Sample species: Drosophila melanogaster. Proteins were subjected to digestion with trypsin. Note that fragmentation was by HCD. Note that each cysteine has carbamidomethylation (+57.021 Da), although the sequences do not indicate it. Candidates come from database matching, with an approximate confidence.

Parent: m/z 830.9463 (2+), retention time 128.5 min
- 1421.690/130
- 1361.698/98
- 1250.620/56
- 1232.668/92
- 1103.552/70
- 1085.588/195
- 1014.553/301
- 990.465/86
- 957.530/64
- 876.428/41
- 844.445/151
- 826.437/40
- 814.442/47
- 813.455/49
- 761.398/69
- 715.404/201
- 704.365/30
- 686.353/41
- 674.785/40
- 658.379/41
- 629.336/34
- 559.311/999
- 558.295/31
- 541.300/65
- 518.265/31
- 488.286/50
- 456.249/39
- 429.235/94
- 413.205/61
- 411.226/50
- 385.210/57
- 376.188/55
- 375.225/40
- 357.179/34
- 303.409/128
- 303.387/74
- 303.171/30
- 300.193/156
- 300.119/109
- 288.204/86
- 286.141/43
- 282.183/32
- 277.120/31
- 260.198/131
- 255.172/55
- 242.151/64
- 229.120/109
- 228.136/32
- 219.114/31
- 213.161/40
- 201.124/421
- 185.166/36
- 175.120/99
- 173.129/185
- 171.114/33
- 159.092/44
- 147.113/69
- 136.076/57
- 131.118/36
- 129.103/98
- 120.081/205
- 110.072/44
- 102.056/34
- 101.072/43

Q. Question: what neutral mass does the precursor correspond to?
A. The calculation (m/z − 1.00728) × 2 returns 1659.878 Da.

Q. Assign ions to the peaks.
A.
m/z 102.056: E immonium
m/z 120.081: F immonium
m/z 129.103: y1-H2O
m/z 147.113: y1
m/z 171.114: int GL
m/z 173.129: a2
m/z 185.166: int LV-CO
m/z 201.124: b2
m/z 213.161: int LV
m/z 219.114: int FA
m/z 229.120: int VE
m/z 242.151: int AGL
m/z 260.198: y2
m/z 277.120: int EF
m/z 282.183: b3-H2O
m/z 286.141: int EGV
m/z 300.119: int PSD
m/z 300.193: b3
m/z 357.179: int GLEG
m/z 375.225: y3
m/z 376.188: int VEF
m/z 411.226: b4-H2O
m/z 413.205: int PSDL
m/z 429.235: b4
m/z 541.300: y5-H2O
m/z 558.295: b5-H2O
m/z 559.311: y5
m/z 629.336: b6-H2O
m/z 658.379: y6
m/z 686.353: b7-H2O
m/z 704.365: b7
m/z 715.404: y7
m/z 826.437: y8-H2O
m/z 844.445: y8
m/z 957.530: y9
m/z 1014.553: y10
m/z 1085.588: y11
m/z 1232.668: y12
m/z 1361.698: y13

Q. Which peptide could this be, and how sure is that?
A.
- SLVEFAGLEGVPSDLK, 99%

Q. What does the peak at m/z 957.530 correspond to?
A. The m/z 957.530 peak is y9, meaning the last 9 residues (LEGVPSDLK), charge 1+.

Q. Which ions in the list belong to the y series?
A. y1, y2, y3, y5, y6, y7, y8, y9, y10, y11, y12 and y13.

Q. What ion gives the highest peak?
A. The peak at m/z 559.311 belongs to y5, i.e. the last 5 residues (PSDLK), charge 1+.

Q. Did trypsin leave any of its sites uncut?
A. Count: 0.